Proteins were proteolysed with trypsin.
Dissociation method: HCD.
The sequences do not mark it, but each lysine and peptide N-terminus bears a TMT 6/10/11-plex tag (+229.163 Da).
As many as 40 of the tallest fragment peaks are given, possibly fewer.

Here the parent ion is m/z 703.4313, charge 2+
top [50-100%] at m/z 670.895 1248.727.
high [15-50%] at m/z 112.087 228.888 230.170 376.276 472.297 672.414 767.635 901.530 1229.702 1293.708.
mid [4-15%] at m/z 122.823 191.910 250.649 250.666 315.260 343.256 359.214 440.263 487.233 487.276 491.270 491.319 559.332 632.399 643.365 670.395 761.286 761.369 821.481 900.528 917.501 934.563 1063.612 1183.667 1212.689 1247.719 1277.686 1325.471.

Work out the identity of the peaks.
y1: 376.276
y5: 821.481
y6: 934.563
y7: 1063.612
b1: 343.256
b2: 472.297
b4: 672.414
b6: 917.501
y4-NH3^2: 359.214
a1: 315.260
intact tag: 230.170

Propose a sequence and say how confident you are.
IEISNMLK, secure

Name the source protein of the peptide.
Galactose-6-phosphate isomerase (lacB, A0A0E3CR49), residues 16 to 23.